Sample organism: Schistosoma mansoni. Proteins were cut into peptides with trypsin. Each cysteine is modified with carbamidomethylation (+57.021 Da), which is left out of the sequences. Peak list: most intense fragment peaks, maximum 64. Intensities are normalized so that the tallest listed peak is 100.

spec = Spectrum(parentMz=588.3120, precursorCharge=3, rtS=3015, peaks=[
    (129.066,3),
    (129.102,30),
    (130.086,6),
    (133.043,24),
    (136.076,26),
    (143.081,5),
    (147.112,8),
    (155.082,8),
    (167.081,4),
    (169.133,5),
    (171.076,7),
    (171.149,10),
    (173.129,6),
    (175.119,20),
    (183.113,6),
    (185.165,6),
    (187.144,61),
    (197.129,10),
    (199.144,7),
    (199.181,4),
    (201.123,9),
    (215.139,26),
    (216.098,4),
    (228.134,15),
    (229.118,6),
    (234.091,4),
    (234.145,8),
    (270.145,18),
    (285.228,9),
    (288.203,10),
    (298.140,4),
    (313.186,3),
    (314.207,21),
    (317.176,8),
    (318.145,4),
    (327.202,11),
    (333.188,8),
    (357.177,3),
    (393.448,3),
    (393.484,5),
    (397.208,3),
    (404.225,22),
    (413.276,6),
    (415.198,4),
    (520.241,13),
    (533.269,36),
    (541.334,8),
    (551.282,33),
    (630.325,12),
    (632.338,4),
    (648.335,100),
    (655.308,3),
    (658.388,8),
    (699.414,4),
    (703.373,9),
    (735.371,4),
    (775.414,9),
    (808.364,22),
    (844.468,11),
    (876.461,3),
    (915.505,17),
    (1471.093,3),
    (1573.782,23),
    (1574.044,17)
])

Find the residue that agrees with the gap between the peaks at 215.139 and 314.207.
The gap is 99.068, which matches valine (V), residue mass 99.068.

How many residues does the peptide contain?
16 residues long.

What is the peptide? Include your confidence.
TIVVQVESVCPPGYSK - strong

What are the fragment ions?
- 648.34: y6+
- 187.14: a2+
- 533.27: y5-H2O+
- 551.28: y5+
- 129.10: y1-H2O+
- 136.08: imm Y
- 215.14: b2+
- 133.04: imm C(cam)
- 808.36: y7+
- 314.21: b3+
- 228.13: int. VQ
- 630.33: y6-H2O+
- 327.20: int. VVQ
- 171.15: int. VV-CO
- 197.13: b2-H2O+
- 201.12: int. VE-CO
- 155.08: int. PG
- 147.11: y1+
- 541.33: b5+
- 234.15: y2+
- 199.14: int. VV
- 413.28: b4+
- 130.09: y1-NH3+
- 229.12: int. VE
- 415.20: int. PPGY
- 318.15: int. PGY
- 397.21: y3+
- 357.18: int. QVE

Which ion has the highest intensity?
It is y6+ at m/z 648.335: the last 6 residues (PPGYSK), charge 1+.

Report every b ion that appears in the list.
b2, b3, b4 and b5.

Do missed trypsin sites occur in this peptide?
No missed sites.

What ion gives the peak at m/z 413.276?
What appears at m/z 413.276 is b4+, namely the first 4 residues (TIVV), charge 1+.